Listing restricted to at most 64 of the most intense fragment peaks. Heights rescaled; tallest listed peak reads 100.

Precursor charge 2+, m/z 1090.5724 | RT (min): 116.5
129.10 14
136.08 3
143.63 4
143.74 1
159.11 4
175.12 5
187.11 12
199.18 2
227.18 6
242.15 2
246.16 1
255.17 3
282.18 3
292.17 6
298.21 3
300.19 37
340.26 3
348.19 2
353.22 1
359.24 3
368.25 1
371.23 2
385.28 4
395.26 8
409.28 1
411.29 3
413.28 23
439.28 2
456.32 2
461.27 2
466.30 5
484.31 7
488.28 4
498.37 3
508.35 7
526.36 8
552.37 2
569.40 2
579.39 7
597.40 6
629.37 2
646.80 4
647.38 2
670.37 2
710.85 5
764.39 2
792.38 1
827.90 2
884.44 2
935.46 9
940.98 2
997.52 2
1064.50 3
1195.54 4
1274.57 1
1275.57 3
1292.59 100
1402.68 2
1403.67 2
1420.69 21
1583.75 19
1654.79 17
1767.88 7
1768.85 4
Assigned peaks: 175.12 (y1 +R); 246.16 (y2 +A); 359.24 (y3 +I); 488.28 (y4 +E); 764.39 (y6 +FE); 935.46 (y8 +GN); 1064.50 (y9 +E); 1195.54 (y10 +M); 1292.59 (y11 +P); 646.80 (y11^2); 1420.69 (y12 +K); 710.85 (y12^2); 1583.75 (y13 +Y); 792.38 (y13^2); 1654.79 (y14 +A); 827.90 (y14^2); 1767.88 (y15 +L); 884.44 (y15^2); 940.98 (y16^2 +L); 997.52 (y17^2 +L); 187.11 (b2 +SV); 300.19 (b3 +L); 413.28 (b4 +L); 526.36 (b5 +L); 597.40 (b6 +A); 1274.57 (y11-H2O); 1275.57 (y11-NH3); 1402.68 (y12-H2O); 1403.67 (y12-NH3); 282.18 (b3-H2O); 395.26 (b4-H2O); 508.35 (b5-H2O); 579.39 (b6-H2O); 159.11 (a2); 385.28 (a4); 498.37 (a5); 569.40 (a6); 199.18 (int LL-CO); 227.18 (int LL); 292.17 (int YK); 298.21 (int LLA); 340.26 (int LLL); 348.19 (int LAY); 411.29 (int LLLA); 461.27 (int LLAY); 136.08 (immonium Y)
Peptide candidates:
1) SVLLLAYKPMEGNFEEIAR (firm)
Mods: none
Molecular formula: C99H158N24O29S
Monoisotopic mass: 2179.1347 Da
Mass error: -2.1 ppm
Cleavages seen: 15 of 18
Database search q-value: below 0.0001
From protein: DNA damage-binding protein 1 (Ddb1, Q3U1J4)
Position in protein: 929-947
Neutral mass: 2179.130 Da

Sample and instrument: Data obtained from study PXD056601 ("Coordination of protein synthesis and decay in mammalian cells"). The origin of the sample is Mus musculus. Proteins were subjected to digestion with trypsin. Instrument: Orbitrap Exploris 480, HCD.